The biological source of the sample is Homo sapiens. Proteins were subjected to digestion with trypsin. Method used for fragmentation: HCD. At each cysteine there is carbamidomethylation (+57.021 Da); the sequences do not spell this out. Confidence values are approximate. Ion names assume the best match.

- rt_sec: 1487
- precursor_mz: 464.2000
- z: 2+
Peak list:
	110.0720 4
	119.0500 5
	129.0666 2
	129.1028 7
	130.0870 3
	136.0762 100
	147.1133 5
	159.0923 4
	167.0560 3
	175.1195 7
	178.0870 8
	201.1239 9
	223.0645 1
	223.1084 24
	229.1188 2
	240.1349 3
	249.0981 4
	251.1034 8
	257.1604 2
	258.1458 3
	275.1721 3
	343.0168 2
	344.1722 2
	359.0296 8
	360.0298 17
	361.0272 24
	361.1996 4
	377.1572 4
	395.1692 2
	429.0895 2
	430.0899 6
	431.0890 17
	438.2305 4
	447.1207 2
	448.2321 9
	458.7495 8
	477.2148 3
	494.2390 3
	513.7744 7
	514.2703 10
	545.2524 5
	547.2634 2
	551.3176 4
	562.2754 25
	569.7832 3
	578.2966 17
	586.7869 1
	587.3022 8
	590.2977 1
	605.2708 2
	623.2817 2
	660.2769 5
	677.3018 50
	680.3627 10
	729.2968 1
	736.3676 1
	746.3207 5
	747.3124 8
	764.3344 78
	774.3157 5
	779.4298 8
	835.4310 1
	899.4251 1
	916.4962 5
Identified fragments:
175.1195  y(1)
361.1996  y(2)
448.2321  y(3)
562.2754  y(4)
677.3018  y(5)
764.3344  y(6)
251.1034  b(2)
344.1722  y(2)-NH3
545.2524  y(4)-NH3
660.2769  y(5)-NH3
746.3207  y(6)-H2O
747.3124  y(6)-NH3
223.1084  a(2)
136.0762  immonium Y
159.0923  immonium W
Best hit: YSN[Deamidated]NSWR (confidence 0.99)
Theoretical neutral mass: 926.3882 Da; Mass error: -3.0 ppm; Matched intensity: 57%; Cleavages seen: 6 of 6; Protein match: Transforming growth factor beta-1 proprotein (TGFB1, P01137); Position in protein: 174-180; Species: Homo sapiens; Measured neutral mass: 926.385 Da; Order taken from the database: none